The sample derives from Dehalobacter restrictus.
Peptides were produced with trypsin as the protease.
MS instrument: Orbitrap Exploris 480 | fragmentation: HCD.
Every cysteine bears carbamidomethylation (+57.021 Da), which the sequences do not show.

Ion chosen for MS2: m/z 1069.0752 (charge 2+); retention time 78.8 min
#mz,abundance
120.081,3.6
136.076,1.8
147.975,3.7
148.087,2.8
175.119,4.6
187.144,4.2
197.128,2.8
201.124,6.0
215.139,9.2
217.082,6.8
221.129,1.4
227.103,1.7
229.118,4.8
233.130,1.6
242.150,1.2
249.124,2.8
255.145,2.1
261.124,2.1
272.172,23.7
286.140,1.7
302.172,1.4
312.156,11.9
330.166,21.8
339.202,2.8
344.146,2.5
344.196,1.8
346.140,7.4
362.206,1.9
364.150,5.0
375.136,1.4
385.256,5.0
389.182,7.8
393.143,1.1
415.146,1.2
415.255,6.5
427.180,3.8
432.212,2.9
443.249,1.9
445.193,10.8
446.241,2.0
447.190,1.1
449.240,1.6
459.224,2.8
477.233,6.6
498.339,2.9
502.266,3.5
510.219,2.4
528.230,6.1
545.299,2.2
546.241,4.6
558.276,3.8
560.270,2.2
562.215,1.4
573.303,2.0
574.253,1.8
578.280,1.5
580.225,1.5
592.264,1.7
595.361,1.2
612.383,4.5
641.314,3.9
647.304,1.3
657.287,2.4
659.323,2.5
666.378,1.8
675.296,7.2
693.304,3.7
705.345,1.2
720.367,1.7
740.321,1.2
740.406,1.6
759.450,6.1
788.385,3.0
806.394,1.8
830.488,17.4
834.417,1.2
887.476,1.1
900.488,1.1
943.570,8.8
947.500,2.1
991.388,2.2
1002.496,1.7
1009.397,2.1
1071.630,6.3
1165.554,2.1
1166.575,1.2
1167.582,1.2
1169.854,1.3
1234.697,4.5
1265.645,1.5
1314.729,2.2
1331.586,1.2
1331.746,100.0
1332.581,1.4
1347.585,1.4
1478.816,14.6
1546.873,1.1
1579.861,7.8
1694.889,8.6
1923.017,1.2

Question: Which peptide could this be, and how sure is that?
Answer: ITDIDTFPYQIAFNLIPR
Confidence in the match: 99%
Not ruled out: none found

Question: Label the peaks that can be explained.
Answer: 120.081: immonium F; 136.076: immonium Y; 175.119: y1; 187.144: a2; 197.128: b2-18; 201.124: internal DI-28; 215.139: b2; 217.082: internal TD; 221.129: internal TF-28; 229.118: internal DI; 233.130: internal PY-28; 242.150: internal QI; 249.124: internal TF; 255.145: y2-17; 261.124: internal PY; 272.172: y2; 302.172: a3; 312.156: b3-18; 330.166: b3; 344.146: internal DID; 346.140: internal DTF-18; 364.150: internal DTF; 385.256: y3; 389.182: internal PYQ; 415.255: a4; 443.249: b4; 445.193: internal TDID; 446.241: internal IAFN; 477.233: internal IDTF; 498.339: y4; 502.266: internal PYQI; 558.276: b5; 573.303: internal PYQIA; 595.361: y5-17; 612.383: y5; 641.314: b6-18; 659.323: b6; 666.378: y11^2; 720.367: internal PYQIAF; 759.450: y6; 788.385: b7-18; 806.394: b7; 830.488: y7; 943.570: y8; 1071.630: y9; 1234.697: y10; 1314.729: y11-17; 1331.746: y11; 1478.816: y12; 1579.861: y13; 1694.889: y14; 1923.017: y16

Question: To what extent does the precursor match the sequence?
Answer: Calc. m/z 1069.0700, error +4.8 ppm.

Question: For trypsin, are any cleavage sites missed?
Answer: None were missed.

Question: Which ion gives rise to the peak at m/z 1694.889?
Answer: m/z 1694.889 corresponds to y14, i.e. the last 14 residues (DTFPYQIAFNLIPR), charge 1+.